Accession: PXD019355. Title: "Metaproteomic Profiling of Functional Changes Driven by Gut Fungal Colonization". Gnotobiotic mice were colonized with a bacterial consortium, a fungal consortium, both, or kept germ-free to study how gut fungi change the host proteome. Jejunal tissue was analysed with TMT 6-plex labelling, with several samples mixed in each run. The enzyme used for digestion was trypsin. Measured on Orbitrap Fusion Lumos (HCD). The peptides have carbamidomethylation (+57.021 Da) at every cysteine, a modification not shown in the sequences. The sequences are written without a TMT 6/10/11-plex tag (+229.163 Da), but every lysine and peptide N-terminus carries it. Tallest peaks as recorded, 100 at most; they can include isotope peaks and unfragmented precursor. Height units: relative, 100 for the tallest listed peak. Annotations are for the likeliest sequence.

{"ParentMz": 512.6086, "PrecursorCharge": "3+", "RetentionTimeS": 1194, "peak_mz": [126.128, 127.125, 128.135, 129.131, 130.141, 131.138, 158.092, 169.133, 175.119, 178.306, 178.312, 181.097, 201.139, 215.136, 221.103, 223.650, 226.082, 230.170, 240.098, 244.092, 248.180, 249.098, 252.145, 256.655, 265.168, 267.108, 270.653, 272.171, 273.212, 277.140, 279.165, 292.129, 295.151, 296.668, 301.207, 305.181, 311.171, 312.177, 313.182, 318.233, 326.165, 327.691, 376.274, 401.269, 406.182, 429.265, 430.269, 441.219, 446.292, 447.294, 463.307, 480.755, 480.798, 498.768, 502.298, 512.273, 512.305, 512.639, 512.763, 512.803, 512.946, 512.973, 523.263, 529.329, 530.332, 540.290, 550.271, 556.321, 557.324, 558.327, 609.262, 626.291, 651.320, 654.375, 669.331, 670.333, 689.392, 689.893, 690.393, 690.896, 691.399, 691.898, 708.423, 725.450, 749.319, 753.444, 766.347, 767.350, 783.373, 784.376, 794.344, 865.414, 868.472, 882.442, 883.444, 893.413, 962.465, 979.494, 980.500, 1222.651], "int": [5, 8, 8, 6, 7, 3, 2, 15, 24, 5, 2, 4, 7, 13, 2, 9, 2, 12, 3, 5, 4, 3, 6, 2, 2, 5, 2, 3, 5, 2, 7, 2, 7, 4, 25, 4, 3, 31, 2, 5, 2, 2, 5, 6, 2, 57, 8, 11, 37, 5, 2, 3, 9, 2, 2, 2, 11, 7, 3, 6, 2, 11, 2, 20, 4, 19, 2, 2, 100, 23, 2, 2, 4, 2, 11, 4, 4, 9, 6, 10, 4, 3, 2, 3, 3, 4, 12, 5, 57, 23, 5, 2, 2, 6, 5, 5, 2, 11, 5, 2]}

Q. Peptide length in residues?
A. It contains 11 residues.

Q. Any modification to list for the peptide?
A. No, none.

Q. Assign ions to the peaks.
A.
- 175.119: y1 +R
- 312.177: y2 +H
- 441.219: y3 +E
- 540.290: y4 +V
- 669.331: y5 +E
- 783.373: y6 +N
- 882.442: y7 +V
- 979.494: y8 +P
- 301.207: b1 +A
- 429.265: b2 +Q
- 557.324: b3 +Q
- 654.375: b4 +P
- 753.444: b5 +V
- 158.092: y1-17
- 295.151: y2-17
- 523.263: y4-17
- 651.320: y5-18
- 326.165: y5-18(2+)
- 766.347: y6-17
- 865.414: y7-17
- 962.465: y8-17
- 273.212: a1
- 401.269: a2
- 529.329: a3
- 725.450: a5
- 226.082: int(NE-18)
- 244.092: int(NE)
- 249.098: int(EH-18)
- 267.108: int(EH)
- 311.171: int(PVN)
- 230.170: tag ion
- 126.128: tag reporter
- 127.125: tag reporter
- 128.135: tag reporter
- 129.131: tag reporter
- 130.141: tag reporter
- 131.138: tag reporter
- 313.182: y2 M+1
- 430.269: b2 M+1
- 530.332: a3 M+1
- 558.327: b3 M+1
- 670.333: y5 M+1
- 767.350: y6-17 M+1
- 784.376: y6 M+1
- 883.444: y7 M+1
- 980.500: y8 M+1

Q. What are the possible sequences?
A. AQQPVNEVEHR
Estimated confidence: 99%

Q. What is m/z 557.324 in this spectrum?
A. The peak at m/z 557.324 is b3: the first 3 residues (AQQ), charge 1+.

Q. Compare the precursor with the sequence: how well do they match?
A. Using the theoretical m/z of 512.6091, one obtains an error of -1.0 ppm.